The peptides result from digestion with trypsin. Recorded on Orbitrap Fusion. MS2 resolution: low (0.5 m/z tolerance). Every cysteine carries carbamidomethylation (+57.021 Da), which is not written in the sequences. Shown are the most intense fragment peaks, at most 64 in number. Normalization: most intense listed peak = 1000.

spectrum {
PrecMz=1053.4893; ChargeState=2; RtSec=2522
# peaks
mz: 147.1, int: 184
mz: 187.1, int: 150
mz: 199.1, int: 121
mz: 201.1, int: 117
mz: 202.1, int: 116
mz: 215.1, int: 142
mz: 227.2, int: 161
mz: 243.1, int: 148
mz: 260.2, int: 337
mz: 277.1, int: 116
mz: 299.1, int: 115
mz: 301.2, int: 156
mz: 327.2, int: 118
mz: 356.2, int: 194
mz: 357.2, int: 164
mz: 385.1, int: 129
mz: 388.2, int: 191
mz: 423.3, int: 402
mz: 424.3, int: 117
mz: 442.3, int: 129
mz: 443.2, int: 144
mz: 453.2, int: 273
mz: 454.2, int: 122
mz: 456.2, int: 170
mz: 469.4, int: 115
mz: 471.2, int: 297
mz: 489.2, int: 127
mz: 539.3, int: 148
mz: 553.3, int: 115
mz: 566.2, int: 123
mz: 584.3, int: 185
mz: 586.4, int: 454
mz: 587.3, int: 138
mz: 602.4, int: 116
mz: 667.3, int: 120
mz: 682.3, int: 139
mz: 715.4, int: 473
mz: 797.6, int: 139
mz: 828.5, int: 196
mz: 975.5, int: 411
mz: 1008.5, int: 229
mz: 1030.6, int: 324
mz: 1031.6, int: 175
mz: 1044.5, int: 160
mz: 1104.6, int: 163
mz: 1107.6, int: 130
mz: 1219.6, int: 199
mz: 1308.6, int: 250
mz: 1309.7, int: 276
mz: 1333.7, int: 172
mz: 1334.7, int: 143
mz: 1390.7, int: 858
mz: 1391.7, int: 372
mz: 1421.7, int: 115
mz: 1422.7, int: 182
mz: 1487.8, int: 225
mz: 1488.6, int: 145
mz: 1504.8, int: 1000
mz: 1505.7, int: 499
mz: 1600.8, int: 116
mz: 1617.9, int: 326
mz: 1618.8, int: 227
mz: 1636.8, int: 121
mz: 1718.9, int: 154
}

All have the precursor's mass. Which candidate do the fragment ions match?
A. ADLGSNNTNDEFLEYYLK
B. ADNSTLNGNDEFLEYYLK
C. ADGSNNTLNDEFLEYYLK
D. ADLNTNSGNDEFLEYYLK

The answer is B. Per candidate, the matched b and y ions number 14 for A, 20 for B, 13 for C and 14 for D.

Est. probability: 99%
Ions assigned: 147.1 is y1, 260.2 is y2, 423.3 is y3, 586.4 is y4, 715.4 is y5, 828.5 is y6, 975.5 is y7, 1104.6 is y8, 1219.6 is y9, 1333.7 is y10, 667.3 is y10(2+), 1390.7 is y11, 1504.8 is y12, 1617.9 is y13, 1718.9 is y14, 187.1 is b2, 301.2 is b3, 388.2 is b4, 489.2 is b5, 602.4 is b6, 243.1 is y2-NH3, 1487.8 is y12-NH3, 1600.8 is y13-NH3, 471.2 is b5-H2O, 584.3 is b6-H2O, 1044.5 is p-H2O(2+), 424.3 is y3 isotope, 587.3 is y4 isotope, 1334.7 is y10 isotope, 1488.6 is y12-NH3 isotope, 1505.7 is y12 isotope, 1618.8 is y13 isotope